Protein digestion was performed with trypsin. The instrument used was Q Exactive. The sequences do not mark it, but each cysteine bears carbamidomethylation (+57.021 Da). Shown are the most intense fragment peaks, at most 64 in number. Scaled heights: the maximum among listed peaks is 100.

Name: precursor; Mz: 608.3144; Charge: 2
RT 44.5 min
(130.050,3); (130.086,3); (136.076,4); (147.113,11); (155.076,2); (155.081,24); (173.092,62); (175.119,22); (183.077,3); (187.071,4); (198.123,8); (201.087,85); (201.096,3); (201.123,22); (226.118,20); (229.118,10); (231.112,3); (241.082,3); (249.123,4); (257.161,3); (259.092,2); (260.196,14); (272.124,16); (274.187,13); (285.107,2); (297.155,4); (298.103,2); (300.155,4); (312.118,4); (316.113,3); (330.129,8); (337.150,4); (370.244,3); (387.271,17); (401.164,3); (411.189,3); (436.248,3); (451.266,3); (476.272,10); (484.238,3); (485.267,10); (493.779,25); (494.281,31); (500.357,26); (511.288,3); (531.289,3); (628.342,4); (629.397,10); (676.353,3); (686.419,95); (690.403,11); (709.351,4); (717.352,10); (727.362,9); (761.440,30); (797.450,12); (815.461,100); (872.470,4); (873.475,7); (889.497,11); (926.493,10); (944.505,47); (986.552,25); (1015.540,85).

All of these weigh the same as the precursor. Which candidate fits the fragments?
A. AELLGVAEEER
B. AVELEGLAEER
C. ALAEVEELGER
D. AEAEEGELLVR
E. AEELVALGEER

D: AEAEEGELLVR. b and y ions matched to peaks: 3 for A, 2 for B, 1 for C, 12 for D and 4 for E.

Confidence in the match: 0.99
Ion assignments: a2 = 173.09; y1 = 175.12; b2-H2O = 183.08; internal-EG = 187.07; b2 = 201.09; internal-EE-H2O = 241.08; y2-NH3 = 257.16; internal-EE = 259.09; b3 = 272.12; y2 = 274.19; internal-EEG-H2O = 298.10; internal-GEL = 300.16; internal-EAE-H2O = 312.12; internal-EEG = 316.11; internal-EAE = 330.13; y3-NH3 = 370.24; y3 = 387.27; b4 = 401.16; y4 = 500.36; y5 = 629.40; y6 = 686.42; y7-H2O = 797.45; y7 = 815.46; y8-H2O = 926.49; y8 = 944.51; y9 = 1015.54